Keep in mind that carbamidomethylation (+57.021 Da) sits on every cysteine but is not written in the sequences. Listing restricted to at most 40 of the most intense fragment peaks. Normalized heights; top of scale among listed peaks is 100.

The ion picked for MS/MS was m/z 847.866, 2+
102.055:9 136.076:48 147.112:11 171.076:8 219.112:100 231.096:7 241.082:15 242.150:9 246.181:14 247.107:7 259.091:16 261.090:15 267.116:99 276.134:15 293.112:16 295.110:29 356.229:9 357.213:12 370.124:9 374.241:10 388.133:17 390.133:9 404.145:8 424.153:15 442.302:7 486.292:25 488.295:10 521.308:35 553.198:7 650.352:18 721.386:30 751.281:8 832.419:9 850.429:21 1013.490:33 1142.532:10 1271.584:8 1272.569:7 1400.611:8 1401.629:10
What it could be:
* YMEEEYEAEFQVK, 99%
Monoisotopic mass: 1693.7182 Da | Intensity explained: 74% | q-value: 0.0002 | Observed mass: 1693.717 Da
Fragment ions: 102.055 is imm. E, 136.076 is imm. Y, 147.112 is y1, 231.096 is internal-EE-CO, 241.082 is internal-EE-H2O, 246.181 is y2, 259.091 is internal-EE, 261.090 is internal-ME, 267.116 is a2, 276.134 is internal-FQ, 293.112 is internal-EY, 295.110 is b2, 356.229 is y3-H2O, 357.213 is y3-NH3, 370.124 is internal-EEE-H2O, 374.241 is y3, 388.133 is internal-EEE, 390.133 is internal-MEE, 424.153 is b3, 521.308 is y4, 553.198 is b4, 650.352 is y5, 721.386 is y6, 832.419 is y7-H2O, 850.429 is y7, 1013.490 is y8, 1142.532 is y9, 1271.584 is y10, 1400.611 is y11

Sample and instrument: Sample details: material: cells. Proteins were digested with trypsin. Which instrument? Orbitrap Fusion Lumos.